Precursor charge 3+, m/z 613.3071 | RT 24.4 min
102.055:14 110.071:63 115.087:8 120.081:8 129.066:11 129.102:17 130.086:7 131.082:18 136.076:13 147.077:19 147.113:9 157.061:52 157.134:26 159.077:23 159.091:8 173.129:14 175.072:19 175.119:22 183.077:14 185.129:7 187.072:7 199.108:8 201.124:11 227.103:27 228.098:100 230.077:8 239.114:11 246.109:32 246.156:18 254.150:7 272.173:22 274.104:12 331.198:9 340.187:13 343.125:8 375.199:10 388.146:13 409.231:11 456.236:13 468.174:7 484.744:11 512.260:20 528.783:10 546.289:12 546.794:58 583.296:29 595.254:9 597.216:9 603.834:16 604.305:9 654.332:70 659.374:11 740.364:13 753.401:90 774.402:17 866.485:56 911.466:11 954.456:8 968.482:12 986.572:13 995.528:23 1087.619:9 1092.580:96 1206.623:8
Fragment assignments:
175.119  y1 +R
246.156  y2 +A
375.199  y3 +E
512.260  y4 +H
583.296  y5 +A
654.332  y6 +A
753.401  y7 +V
866.485  y8 +I
995.528  y9 +E
1092.580  y10 +P
546.794  y10++
1206.623  y11 +N
740.364  y14++ +SAD
175.072  b2 +SS
246.109  b3 +A
157.061  b2-H2O
228.098  b3-H2O
147.077  a2
131.082  internal-SA-CO
157.134  internal-AI-CO
159.077  internal-SA
173.129  internal-IS-CO
185.129  internal-AI
187.072  internal-AD
199.108  internal-PE-CO
201.124  internal-IS
227.103  internal-PE
230.077  internal-DN
274.104  internal-SAD
340.187  internal-PEI
388.146  internal-SADN
102.055  imm E
110.071  imm H
Rank 1: SSAISADNPEIVAAHEAR - secure, 99%
Error: +1.6 ppm; Explained intensity: 75%; Cleavages seen: 14 of 17; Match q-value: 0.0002; Peptide ends: one end was not made by the enzyme

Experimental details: Digestion was done with trypsin. The peptide ions were fragmented by HCD.